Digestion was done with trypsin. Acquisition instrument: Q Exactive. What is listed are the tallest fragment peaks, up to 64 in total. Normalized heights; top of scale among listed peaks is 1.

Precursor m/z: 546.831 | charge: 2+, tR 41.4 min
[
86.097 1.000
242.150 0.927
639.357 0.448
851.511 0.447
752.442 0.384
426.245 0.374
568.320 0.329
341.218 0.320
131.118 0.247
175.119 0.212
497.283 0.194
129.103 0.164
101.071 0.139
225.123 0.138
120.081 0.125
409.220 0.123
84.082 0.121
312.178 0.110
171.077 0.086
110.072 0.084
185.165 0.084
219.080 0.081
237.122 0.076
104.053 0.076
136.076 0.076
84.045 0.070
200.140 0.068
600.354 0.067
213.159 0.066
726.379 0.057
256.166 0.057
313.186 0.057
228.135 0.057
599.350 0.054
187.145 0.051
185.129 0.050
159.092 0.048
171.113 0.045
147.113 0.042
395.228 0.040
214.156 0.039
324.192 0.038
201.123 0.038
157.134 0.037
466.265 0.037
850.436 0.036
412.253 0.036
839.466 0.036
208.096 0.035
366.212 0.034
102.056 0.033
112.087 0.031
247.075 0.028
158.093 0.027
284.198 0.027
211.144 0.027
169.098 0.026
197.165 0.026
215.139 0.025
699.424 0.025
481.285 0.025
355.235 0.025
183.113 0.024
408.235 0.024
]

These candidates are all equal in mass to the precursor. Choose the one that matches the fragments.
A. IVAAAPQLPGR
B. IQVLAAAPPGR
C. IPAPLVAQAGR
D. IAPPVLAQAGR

Selected: B, IQVLAAAPPGR.

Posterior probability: 99%
Matched peaks: 175.12 y1+ | 426.25 y4+ | 497.28 y5+ | 568.32 y6+ | 639.36 y7+ | 752.44 y8+ | 851.51 y9+ | 242.15 b2+ | 341.22 b3+ | 158.09 y1-NH3+ | 408.24 y4-H2O+ | 409.22 y4-NH3+ | 225.12 b2-NH3+ | 324.19 b3-NH3+ | 214.16 a2+ | 157.13 int(LA-CO) | 169.10 int(AP) | 185.13 int(LA) | 185.17 int(VL-CO) | 200.14 int(QV-CO) | 213.16 int(VL) | 228.14 int(QV) | 256.17 int(LAA) | 284.20 int(VLA) | 355.24 int(VLAA) | 412.25 int(QVLA) | 84.05 imm(Q-NH3) | 86.10 imm(L/I) | 101.07 imm(Q) | 112.09 imm(R-NH3)